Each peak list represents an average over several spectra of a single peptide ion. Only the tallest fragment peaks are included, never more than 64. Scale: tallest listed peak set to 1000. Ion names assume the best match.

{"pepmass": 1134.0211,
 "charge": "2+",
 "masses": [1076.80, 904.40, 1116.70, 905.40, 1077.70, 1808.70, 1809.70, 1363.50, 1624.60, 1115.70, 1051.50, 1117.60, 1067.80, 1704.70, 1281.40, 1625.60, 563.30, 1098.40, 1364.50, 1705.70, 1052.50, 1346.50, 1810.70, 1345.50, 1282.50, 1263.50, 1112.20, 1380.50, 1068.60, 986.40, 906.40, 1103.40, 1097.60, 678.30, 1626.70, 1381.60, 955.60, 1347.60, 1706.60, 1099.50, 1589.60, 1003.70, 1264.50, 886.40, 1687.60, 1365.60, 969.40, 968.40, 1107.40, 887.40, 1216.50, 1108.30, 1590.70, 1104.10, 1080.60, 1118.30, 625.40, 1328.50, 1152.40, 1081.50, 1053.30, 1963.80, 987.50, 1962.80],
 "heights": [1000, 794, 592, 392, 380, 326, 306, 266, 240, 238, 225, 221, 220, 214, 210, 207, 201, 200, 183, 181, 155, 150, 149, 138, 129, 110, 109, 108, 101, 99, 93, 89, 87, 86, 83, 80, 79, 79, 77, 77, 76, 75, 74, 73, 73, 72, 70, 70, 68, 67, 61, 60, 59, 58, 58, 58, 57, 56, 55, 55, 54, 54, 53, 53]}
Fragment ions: 563.30: y5 | 678.30: y6 +D | 904.40: y8 +PE | 1051.50: y9 +F | 1152.40: y10 +T | 1281.40: y11 +E | 1380.50: y12 +V | 1624.60: y14 +PF | 1808.70: y16 +PS | 955.60: y17²⁺ +T | 1076.80: y19²⁺ +KN | 986.40: b9 | 1115.70: b10 +E | 1216.50: b11 +T | 1363.50: b12 +F | 1589.60: b14 +PE | 1704.70: b15 +D | 1962.80: b17 +EE | 886.40: y8-H2O | 1263.50: y11-H2O | 625.40: b6-H2O | 968.40: b9-H2O | 969.40: b9-NH3 | 1097.60: b10-H2O | 1098.40: b10-NH3 | 1345.50: b12-H2O | 1346.50: b12-NH3 | 1687.60: b15-NH3 | 905.40: y8 isotope | 987.50: b9 isotope | 1052.50: y9 isotope | 1099.50: b10-NH3 isotope | 1282.50: y11 isotope | 1347.60: b12-NH3 isotope | 1364.50: b12 isotope | 1381.60: y12 isotope | 1590.70: b14 isotope | 1625.60: y14 isotope | 1705.70: b15 isotope | 1809.70: y16 isotope | 1963.80: b17 isotope
Call: DKNTPSPFVETFPEDEEASK
Probability: 99%
PTMs: none | Molecular formula: C99H147N23O38 | Monoisotopic mass: 2266.0277 Da | Explained intensity: 72% | Bond coverage: 12 of 19 | Protein: Glutamate--cysteine ligase catalytic subunit (Gclc, P19468) | Organism: Rattus norvegicus

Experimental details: The sample was sourced from Rattus norvegicus. For these spectra the fragmentation method was CID. Fragment tolerance: 0.5 m/z.